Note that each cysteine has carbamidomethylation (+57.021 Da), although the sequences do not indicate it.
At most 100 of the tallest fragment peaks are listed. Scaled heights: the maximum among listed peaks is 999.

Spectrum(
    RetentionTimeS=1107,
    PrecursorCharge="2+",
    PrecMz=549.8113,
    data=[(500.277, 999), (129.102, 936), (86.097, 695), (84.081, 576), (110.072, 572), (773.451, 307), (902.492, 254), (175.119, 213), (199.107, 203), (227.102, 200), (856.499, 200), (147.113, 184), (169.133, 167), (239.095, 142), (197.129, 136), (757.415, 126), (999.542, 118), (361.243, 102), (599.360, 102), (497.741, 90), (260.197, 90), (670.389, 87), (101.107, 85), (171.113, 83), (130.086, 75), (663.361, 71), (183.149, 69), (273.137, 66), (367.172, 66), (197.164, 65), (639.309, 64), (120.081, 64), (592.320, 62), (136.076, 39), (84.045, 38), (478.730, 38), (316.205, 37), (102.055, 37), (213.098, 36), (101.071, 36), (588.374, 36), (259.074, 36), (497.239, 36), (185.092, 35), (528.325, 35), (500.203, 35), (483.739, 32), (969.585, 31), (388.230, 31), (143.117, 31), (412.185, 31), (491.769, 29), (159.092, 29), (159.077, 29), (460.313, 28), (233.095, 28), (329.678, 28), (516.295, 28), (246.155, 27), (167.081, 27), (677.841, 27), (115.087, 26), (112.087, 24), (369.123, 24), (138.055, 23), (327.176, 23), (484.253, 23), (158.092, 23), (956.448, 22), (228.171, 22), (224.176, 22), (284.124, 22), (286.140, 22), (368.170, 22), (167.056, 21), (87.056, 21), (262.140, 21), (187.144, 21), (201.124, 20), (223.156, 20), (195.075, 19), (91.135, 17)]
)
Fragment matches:
- y1+ +K, 147.11
- y2+ +L, 260.20
- y3+ +T, 361.24
- y4+ +V, 460.31
- y5+ +Q, 588.37
- y7+ +GQ, 773.45
- y8+ +E, 902.49
- y9+ +P, 999.54
- y9++, 500.28
- b2+ +VP, 197.13
- b6+, 639.31
- y1-H2O+, 129.10
- y1-NH3+, 130.09
- y9-NH3++, 491.77
- a2+, 169.13
- internal PEG, 284.12
- internal PEGQ, 412.19
- immonium E-H2O, 84.05
- immonium K-NH3, 84.08
- immonium L/I, 86.10
- immonium Q, 101.07
- immonium K, 101.11
- immonium E, 102.06
Rank 1: VPEGQQVTLK
Reliability: 0.99
PTMs: none; Calculated mass: 1097.6081 Da; Precursor mass error: -0.0 ppm; Share of listed intensity explained: 58%; From protein: Ubiquinol-cytochrome c reductase iron-sulfur subunit (CCNA_00505, A0A0H3C5K1); Protein positions: 66-75; Species: Caulobacter vibrioides

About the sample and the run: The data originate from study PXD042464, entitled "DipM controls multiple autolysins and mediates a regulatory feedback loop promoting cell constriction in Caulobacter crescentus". The sample comes from Caulobacter vibrioides. Formaldehyde-crosslinked cells grown in M2G with xylose were lysed (French press, Triton X-100), anti-FLAG magnetic bead pull-down, on-bead trypsin digestion, C18 cleanup, LC-MS/MS on Q Exactive Plus. Experimental condition: strain: NA1000 derivative; material: cells; extract: anti-FLAG co-immunoprecipitation after formaldehyde crosslinking. The protein sample was treated with trypsin for digestion. Fragmentation by HCD; spectra measured on Q Exactive Plus.